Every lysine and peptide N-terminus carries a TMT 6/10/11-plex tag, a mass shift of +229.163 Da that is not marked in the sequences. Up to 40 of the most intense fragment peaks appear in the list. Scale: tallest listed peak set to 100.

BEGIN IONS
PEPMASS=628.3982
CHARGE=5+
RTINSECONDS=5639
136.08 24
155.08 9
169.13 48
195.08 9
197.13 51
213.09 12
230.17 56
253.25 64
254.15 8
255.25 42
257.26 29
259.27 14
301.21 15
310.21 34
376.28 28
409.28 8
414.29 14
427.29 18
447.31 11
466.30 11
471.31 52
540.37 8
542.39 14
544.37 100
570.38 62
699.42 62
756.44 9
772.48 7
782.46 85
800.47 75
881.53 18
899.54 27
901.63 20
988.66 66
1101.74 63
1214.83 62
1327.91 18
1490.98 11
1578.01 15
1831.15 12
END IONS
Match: ALGVETVPVLVGPVSYLLLSKPAK (confidence 99%)
Modified residues: only the fixed ones
Molecular formula: C140[13C]12H256N29[15N]3O37
Calculated mass: 3136.9448 Da
Precursor error: +3.1 ppm
Neutral mass: 3136.955 Da
Assigned peaks: {"544.37": "y3", "782.46": "b6-H2O", "800.47": "b6", "988.66": "y5", "1101.74": "y6", "1214.83": "y7", "699.42": "b5", "570.38": "b4", "230.17": "tag ion", "471.31": "b3", "197.13": "internal VP", "169.13": "internal VP-CO", "310.21": "internal PVL", "376.28": "y1", "899.54": "b7", "136.08": "imm(Y)", "901.63": "y4", "881.53": "b7-H2O", "1327.91": "y8", "1578.01": "y10", "301.21": "b1", "414.29": "b2", "542.39": "a4", "1831.15": "y13", "1490.98": "y9", "447.31": "y2", "466.30": "internal PVLVG", "155.08": "internal GP", "254.15": "internal VGP", "409.28": "internal VPVL", "772.48": "a6"}

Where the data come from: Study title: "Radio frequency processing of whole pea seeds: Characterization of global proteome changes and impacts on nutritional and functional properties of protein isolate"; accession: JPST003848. This one is from Lathyrus oleraceus subsp. oleraceus. The sample: material: seed protein isolate. Digest: trypsin. MS instrument: Q Exactive.